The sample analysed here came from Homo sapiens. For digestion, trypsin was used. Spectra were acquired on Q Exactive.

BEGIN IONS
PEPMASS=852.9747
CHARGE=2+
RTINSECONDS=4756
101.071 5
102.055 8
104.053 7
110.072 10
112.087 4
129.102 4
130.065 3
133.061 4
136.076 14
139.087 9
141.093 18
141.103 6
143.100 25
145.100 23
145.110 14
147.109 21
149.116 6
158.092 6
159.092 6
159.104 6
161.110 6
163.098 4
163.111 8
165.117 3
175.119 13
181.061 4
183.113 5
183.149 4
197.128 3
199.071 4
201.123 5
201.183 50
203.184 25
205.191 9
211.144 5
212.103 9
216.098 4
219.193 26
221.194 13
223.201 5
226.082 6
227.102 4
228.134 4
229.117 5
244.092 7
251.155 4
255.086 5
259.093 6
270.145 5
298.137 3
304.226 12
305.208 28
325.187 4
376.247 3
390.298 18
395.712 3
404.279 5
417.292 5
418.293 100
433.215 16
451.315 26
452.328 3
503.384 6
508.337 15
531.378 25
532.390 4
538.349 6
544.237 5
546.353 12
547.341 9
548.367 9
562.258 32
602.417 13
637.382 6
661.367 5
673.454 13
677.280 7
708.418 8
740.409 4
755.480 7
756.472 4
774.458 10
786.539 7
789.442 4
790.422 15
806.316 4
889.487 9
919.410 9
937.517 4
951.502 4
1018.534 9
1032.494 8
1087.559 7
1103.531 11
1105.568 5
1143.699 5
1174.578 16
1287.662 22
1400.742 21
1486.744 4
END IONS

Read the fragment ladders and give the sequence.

The precursor at m/z 852.9747, charge 2+, has a neutral mass of 1703.935 Da.

y ions read from the C-terminal end; the starting point is water plus a proton (19.018):
y1 175.119: +156.101 = R
y 433.215: +258.096 = possibly E + E
y 562.258: +129.043 = E
y 677.280: +115.022 = D
y 806.316: +129.036 = E
y 919.410: +113.094 = L/I
y 1032.494: +113.084 = L/I
y 1103.531: +71.037 = A
y 1174.578: +71.047 = A
y 1287.662: +113.084 = L/I
Last y -> MH+ (whole peptide): 417.28 = L/I with the terminal +304.21

b ladder from the N-terminus, baseline proton = 1.007:
b1 418.293: +417.286 = L/I with the terminal +304.21
b2 531.378: +113.085 = L/I
b3 602.417: +71.039 = A
b4 673.454: +71.037 = A
b5 786.539: +113.085 = L/I
b 1143.699: +357.160 = an unassigned stretch

These singly charged ions give only part of the sequence: (+304.21)-LLAALLEDE[258.096]R. Mass does not tell L from I, so L stands for either.

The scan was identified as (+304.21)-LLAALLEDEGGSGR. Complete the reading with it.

258.096: GGSG, 258.096 by calculation
Whole peptide: calculated 1703.936 Da, measured 1703.935.

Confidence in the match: firm, 99%
Peak assignments:
| m/z | ion |
|---|---|
| 102.055 | imm E |
| 112.087 | imm R-NH3 |
| 158.092 | y1-NH3 |
| 175.119 | y1 |
| 226.082 | internal EGG-H2O |
| 244.092 | internal EGG |
| 390.298 | a1 |
| 418.293 | b1 |
| 433.215 | y5 |
| 503.384 | a2 |
| 531.378 | b2 |
| 562.258 | y6 |
| 602.417 | b3 |
| 673.454 | b4 |
| 677.280 | y7 |
| 786.539 | b5 |
| 806.316 | y8 |
| 919.410 | y9 |
| 1032.494 | y10 |
| 1103.531 | y11 |
| 1143.699 | b8 |
| 1174.578 | y12 |
| 1287.662 | y13 |